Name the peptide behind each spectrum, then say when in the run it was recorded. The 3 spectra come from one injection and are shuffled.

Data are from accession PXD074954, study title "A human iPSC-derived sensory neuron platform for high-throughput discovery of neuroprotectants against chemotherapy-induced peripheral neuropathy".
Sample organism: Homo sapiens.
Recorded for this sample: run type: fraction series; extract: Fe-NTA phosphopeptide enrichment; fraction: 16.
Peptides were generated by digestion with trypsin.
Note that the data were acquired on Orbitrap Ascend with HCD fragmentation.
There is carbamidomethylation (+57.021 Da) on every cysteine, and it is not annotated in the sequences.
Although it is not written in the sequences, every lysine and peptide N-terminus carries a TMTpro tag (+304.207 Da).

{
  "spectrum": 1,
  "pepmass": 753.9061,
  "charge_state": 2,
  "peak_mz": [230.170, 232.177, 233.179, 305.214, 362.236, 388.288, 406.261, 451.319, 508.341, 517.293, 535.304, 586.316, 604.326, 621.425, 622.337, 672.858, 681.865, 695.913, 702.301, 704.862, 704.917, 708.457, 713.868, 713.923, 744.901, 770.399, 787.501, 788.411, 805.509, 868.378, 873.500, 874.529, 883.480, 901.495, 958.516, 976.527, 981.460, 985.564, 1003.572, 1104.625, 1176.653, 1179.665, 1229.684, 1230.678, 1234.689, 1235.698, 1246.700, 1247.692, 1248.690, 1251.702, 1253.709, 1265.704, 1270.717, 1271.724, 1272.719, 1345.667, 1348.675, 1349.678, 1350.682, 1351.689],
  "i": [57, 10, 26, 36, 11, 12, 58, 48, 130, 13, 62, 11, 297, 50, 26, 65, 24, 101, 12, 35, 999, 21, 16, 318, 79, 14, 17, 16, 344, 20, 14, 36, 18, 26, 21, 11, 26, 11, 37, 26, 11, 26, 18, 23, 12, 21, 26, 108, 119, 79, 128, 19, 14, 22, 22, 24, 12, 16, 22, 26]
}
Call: TES(ph)PSLGK - 99%
Fragment annotation:
ion	m/z
cleaved tag	305.214
b_1+	406.261
y_1+	451.319
y_2+	508.341
b_2-H2O+	517.293
b_2+	535.304
b_3-H3PO4+	604.326
y_3+	621.425
b_3+	702.301
precursor-H3PO4++	704.917
y_4+	708.457
precursor-H2O++	744.901
y_5-H2O+	787.501
b_5-H3PO4+	788.411
y_5+	805.509
b_5-H2O+	868.378
y_6-H3PO4+	874.529
b_6-H3PO4+	901.495
b_7-H3PO4+	958.516
b_6-H2O+	981.460
y_7-H3PO4+	1003.572
Elution time: 39.5 minutes

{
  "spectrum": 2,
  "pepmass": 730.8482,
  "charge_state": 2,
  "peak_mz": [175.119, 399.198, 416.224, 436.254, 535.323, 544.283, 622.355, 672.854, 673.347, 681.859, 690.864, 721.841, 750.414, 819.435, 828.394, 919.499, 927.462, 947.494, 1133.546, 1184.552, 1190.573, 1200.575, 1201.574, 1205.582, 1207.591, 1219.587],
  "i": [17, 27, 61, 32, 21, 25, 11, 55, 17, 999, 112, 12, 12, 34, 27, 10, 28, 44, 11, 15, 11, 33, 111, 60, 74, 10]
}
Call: MVSQS(ph)QPGSR - 99%
Fragment annotation:
ion	m/z
y_1+	175.119
y_4-NH3+	399.198
y_4+	416.224
b_1+	436.254
b_2+	535.323
y_5+	544.283
b_3+	622.355
precursor-H3PO4++	681.859
precursor-H2O++	721.841
b_4+	750.414
b_5-H3PO4+	819.435
y_8-H3PO4+	828.394
y_9-H3PO4+	927.462
b_6-H3PO4+	947.494
Elution time: 32.1 minutes

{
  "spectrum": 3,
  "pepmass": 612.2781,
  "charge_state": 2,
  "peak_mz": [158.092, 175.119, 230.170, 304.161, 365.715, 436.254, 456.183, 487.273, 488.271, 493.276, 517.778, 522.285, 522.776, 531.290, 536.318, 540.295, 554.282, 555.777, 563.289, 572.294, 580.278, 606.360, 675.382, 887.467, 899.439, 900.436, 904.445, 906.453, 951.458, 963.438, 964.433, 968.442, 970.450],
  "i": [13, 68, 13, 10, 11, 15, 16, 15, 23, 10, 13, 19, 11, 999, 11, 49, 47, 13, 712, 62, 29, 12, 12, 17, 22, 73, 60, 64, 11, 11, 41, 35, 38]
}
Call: MGLS(ph)M(ox)ER - 99%
Fragment annotation:
ion	m/z
y_1-NH3+	158.092
y_1+	175.119
y_2+	304.161
b_1+	436.254
b_2+	493.276
precursor-H3PO4++	563.289
precursor-CH4SO++	580.278
b_3+	606.360
b_4-H3PO4+	675.382
b_6-H3PO4+	951.458
Elution time: 42.5 minutes